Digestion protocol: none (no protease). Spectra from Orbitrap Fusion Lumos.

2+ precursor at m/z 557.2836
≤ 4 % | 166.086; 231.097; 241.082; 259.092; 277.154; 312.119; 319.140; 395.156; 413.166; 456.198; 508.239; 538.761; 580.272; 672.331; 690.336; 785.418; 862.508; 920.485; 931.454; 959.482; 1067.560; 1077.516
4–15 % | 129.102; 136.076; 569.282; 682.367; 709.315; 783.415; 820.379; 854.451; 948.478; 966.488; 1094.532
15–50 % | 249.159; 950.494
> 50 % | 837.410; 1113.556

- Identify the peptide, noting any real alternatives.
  {"YLKEREEF": "confident, 99%"}

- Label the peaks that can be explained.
  136.076 Y immonium | 166.086 y1 | 249.159 a2 | 277.154 b2 | 580.272 y4 | 709.315 y5 | 820.379 y6-NH3 | 837.410 y6 | 920.485 a7 | 931.454 b7-NH3 | 948.478 b7 | 950.494 y7 | 1113.556 p
Likely co-fragmented peptide: EEATIIHHY (2+, m/z 556.77): 259.092 b2 | 319.140 y2 | 456.198 y3 | 569.282 y4 | 682.367 y5 | 783.415 y6 | 854.451 y7